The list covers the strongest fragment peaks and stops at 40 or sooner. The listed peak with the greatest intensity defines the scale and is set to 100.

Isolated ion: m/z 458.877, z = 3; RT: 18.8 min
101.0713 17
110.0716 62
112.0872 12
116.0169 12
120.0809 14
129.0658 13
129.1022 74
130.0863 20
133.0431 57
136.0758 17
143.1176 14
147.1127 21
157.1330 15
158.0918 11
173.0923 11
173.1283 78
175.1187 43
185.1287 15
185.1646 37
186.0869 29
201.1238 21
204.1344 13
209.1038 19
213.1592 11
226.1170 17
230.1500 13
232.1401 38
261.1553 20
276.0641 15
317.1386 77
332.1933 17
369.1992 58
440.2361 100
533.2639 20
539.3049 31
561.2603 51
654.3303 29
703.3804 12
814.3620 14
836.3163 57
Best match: RC(+57.02)PFC(+57.02)DVAHGR
Est. probability: 99%
Calculated monoisotopic mass: 1373.6081 Da; Intensity explained: 59%; Bonds covered: 8 of 10; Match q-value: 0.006; Neutral mass: 1373.609 Da; Order taken from the database: R1-C2, P3-F4
Identified fragments: [(175.1187, "y1"), (232.1401, "y2"), (369.1992, "y3"), (440.2361, "y4"), (539.3049, "y5"), (654.3303, "y6"), (814.3620, "y7"), (317.1386, "b2"), (561.2603, "b4"), (836.3163, "b6"), (158.0918, "y1-NH3"), (533.2639, "a4"), (209.1038, "internal-AH"), (276.0641, "internal-C(+57.02)D"), (110.0716, "H immonium"), (112.0872, "R-NH3 immonium"), (120.0809, "F immonium"), (133.0431, "C(cam) immonium")]

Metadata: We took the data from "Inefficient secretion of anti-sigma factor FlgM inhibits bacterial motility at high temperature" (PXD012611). The sample material stems from Escherichia coli. Recorded for this sample: run type: fraction series; material: cells; pool: peptides of all growth temperatures (37°C and 42°C); extract: high pH reversed-phase peptide fraction. Proteolysis was carried out with trypsin. Which instrument? Q Exactive.